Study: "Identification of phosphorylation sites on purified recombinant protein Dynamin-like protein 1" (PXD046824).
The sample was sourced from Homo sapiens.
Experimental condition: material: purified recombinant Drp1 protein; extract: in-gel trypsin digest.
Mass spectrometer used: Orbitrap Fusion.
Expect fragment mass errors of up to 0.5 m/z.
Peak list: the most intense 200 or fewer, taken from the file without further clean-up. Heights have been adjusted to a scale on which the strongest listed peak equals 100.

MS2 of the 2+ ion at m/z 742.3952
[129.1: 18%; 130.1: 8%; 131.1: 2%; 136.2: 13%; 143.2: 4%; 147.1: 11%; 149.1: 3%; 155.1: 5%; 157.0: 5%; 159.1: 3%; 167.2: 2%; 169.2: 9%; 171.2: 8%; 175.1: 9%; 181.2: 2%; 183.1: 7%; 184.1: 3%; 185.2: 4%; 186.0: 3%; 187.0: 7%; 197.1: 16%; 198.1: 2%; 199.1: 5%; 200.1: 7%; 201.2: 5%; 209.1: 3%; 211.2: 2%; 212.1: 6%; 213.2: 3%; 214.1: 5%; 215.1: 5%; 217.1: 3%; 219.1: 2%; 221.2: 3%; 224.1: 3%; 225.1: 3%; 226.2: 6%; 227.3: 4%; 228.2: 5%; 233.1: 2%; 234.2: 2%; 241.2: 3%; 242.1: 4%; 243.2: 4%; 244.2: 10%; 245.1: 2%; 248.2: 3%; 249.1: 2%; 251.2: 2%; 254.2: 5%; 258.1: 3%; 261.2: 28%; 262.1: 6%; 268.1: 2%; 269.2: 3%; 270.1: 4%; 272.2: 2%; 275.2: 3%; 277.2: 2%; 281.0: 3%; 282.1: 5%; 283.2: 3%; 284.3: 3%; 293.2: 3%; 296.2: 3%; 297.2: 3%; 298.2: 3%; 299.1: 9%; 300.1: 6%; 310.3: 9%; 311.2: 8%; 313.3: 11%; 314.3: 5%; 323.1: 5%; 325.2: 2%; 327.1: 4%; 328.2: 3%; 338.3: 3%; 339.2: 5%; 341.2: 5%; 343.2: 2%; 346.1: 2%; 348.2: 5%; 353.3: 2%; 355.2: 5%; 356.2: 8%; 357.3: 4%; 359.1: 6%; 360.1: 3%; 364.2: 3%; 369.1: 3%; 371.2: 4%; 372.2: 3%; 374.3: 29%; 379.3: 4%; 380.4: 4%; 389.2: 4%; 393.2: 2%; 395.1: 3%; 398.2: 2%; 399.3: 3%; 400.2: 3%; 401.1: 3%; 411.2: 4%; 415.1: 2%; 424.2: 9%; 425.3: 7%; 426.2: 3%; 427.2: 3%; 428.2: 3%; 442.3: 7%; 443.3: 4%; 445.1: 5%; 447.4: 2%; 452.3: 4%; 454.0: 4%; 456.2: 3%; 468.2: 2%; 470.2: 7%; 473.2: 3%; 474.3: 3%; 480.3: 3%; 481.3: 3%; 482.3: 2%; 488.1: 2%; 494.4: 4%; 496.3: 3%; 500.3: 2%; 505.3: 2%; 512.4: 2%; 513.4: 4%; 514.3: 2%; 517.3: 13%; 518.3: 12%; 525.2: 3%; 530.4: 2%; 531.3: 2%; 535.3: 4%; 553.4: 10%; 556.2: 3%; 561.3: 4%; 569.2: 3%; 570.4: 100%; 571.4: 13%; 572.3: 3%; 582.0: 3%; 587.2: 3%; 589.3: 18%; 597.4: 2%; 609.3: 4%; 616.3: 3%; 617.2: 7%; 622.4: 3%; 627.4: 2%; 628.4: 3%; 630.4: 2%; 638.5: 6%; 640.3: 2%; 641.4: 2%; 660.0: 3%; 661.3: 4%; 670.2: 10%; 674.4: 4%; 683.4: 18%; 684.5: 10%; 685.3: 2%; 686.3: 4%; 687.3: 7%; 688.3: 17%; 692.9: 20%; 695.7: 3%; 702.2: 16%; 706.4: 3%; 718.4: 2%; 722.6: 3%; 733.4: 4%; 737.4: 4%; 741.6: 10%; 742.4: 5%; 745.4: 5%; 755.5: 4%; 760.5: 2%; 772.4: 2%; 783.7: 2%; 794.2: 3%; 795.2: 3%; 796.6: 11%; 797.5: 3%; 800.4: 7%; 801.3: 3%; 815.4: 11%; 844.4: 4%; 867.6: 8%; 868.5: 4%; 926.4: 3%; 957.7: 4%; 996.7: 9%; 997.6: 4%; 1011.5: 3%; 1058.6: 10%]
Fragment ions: 129.1 y(1)-H2O, 147.1 y(1), 169.2 a(2), 197.1 b(2), 244.2 y(2)-NH3, 254.2 b(3), 261.2 y(2), 313.3 a(4), 323.1 b(4)-H2O, 341.2 b(4), 374.3 y(3), 553.4 y(5)-NH3, 570.4 y(5), 571.4 y(5) iso1, 589.3 a(6), 617.2 b(6), 670.2 b(7)-H2O, 683.4 y(6), 684.5 y(6) iso1, 688.3 b(7), 692.9 y(13)^2, 796.6 y(7), 797.5 y(7) iso1, 867.6 y(8), 868.5 y(8) iso1, 996.7 y(9), 997.6 y(9) iso1, 1011.5 b(10)
Leading candidate: [+42.0106]-GPGSM[+15.9949]EALIPVINK (high, 99%)
Formula: C65H110N16O21S | Share of listed intensity explained: 37% | Order not shown by the fragments: none